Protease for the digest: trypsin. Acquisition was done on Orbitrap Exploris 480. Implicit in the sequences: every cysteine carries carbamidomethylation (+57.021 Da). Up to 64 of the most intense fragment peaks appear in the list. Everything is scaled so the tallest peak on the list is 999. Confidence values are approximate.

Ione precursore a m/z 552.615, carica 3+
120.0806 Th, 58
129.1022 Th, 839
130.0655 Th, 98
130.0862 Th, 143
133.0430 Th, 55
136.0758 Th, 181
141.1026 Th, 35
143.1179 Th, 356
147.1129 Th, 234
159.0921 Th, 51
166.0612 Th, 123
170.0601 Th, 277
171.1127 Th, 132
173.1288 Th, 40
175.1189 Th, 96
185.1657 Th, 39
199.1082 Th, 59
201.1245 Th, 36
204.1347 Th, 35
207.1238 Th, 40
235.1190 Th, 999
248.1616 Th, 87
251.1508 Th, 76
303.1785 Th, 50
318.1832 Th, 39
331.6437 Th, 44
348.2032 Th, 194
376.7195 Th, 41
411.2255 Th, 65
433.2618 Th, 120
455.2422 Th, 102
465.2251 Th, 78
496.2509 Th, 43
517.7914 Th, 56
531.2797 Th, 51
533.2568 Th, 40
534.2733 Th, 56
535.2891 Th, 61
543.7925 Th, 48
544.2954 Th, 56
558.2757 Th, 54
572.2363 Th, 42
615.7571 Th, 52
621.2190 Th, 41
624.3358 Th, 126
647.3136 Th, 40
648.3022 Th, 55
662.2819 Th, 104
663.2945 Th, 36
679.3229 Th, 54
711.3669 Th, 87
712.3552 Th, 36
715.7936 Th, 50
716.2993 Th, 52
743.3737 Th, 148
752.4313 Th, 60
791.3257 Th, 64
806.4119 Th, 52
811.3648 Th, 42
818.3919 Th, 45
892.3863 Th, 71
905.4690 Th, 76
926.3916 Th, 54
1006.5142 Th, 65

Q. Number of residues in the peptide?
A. It contains 14 residues.

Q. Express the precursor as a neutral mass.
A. By the relation M = (m/z − 1.00728) × 3, M is 1654.823 Da.

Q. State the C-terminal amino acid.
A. It is lysine (K).

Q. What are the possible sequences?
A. AVKN[Deamidated]M[Oxidation]DDIKNVYTK (fairly confident)

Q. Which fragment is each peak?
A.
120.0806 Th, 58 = ?
129.1022 Th, 839 = y1-H2O
130.0655 Th, 98 = ?
130.0862 Th, 143 = y1-NH3
133.0430 Th, 55 = ?
136.0758 Th, 181 = imm. Y
141.1026 Th, 35 = b3-H2O 2+
143.1179 Th, 356 = a2
147.1129 Th, 234 = y1
159.0921 Th, 51 = ?
166.0612 Th, 123 = ?
170.0601 Th, 277 = ?
171.1127 Th, 132 = b2
173.1288 Th, 40 = ?
175.1189 Th, 96 = ?
185.1657 Th, 39 = ?
199.1082 Th, 59 = b4-NH3 2+
201.1245 Th, 36 = ?
204.1347 Th, 35 = ?
207.1238 Th, 40 = ?
235.1190 Th, 999 = ?
248.1616 Th, 87 = y2
251.1508 Th, 76 = ?
303.1785 Th, 50 = ?
318.1832 Th, 39 = ?
331.6437 Th, 44 = ?
348.2032 Th, 194 = ?
376.7195 Th, 41 = y6 2+
411.2255 Th, 65 = y3
433.2618 Th, 120 = y7 2+
455.2422 Th, 102 = ?
465.2251 Th, 78 = ?
496.2509 Th, 43 = ?
517.7914 Th, 56 = ?
531.2797 Th, 51 = precursor-CH4SO 3+
533.2568 Th, 40 = ?
534.2733 Th, 56 = ?
535.2891 Th, 61 = ?
543.7925 Th, 48 = ?
544.2954 Th, 56 = ?
558.2757 Th, 54 = ?
572.2363 Th, 42 = ?
615.7571 Th, 52 = ?
621.2190 Th, 41 = ?
624.3358 Th, 126 = y5
647.3136 Th, 40 = ?
648.3022 Th, 55 = ?
662.2819 Th, 104 = ?
663.2945 Th, 36 = ?
679.3229 Th, 54 = y11 2+
711.3669 Th, 87 = y12-CH4SO 2+
712.3552 Th, 36 = ?
715.7936 Th, 50 = ?
716.2993 Th, 52 = ?
743.3737 Th, 148 = y12 2+
752.4313 Th, 60 = y6
791.3257 Th, 64 = b7
806.4119 Th, 52 = ?
811.3648 Th, 42 = ?
818.3919 Th, 45 = ?
892.3863 Th, 71 = ?
905.4690 Th, 76 = ?
926.3916 Th, 54 = ?
1006.5142 Th, 65 = ?

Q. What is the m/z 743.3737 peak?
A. m/z 743.3737 is labelled y12 2+, which refers to the last 12 residues (KNMDDIKNVYTK), charge 2+.

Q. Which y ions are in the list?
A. y1, y2, y3, y5, y6, y7, y11 and y12.

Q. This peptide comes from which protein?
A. Ba1 globin, like (hbba1, A0A8C4DPK7), residues 75 to 88 (shared; other genes: 1).

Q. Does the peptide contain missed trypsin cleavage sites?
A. Yes; the enzyme missed 2, after K3 and K9.